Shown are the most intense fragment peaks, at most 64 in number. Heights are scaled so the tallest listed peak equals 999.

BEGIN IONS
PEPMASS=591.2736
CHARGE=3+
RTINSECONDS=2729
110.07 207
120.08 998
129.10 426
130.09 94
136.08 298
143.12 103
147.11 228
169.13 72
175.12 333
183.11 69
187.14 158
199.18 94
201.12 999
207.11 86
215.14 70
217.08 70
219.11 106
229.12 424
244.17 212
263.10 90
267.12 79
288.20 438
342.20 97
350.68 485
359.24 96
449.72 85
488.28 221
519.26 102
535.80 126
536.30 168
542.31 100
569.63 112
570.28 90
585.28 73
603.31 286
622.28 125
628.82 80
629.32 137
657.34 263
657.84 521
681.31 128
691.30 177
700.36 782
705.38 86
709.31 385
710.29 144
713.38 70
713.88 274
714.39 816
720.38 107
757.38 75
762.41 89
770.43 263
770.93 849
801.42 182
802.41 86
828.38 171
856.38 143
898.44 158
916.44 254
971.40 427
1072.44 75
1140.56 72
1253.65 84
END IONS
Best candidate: GRGTFCSFDTPDEAIR
Match probability: 0.99
Competing matches: none in contention
Calculated monoisotopic mass: 1770.7995 Da; Precursor mass error: -0.3 ppm; Cleavages seen: 11 of 15; Source protein: 4-aminobutyrate aminotransferase, mitochondrial (Abat, P61922); Protein's organism: Mus musculus; Residues the ladder does not order: G1-F5
Peaks accounted for:
120.08,Imm-F
175.12,y1
288.20,y2
350.68,y6++
359.24,y3
449.72,y8-H2O++
488.28,y4
519.26,b5
603.31,y5
622.28,b6
681.31,a7
691.30,b7-H2O
700.36,y6
709.31,b7
801.42,y7
856.38,b8
898.44,y8-H2O
916.44,y8
971.40,b9
1072.44,b10

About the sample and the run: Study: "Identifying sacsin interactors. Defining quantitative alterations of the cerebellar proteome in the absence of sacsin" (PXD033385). Organisms in this study: Homo sapiens and Mus musculus. The sample: strain: C57BL/6; material: cerebellum; genotype: wild type; extract: whole tissue lysate (8 M urea); method: Orbitrap Exploris 480. The enzyme used for digestion was trypsin. Fragmentation: HCD.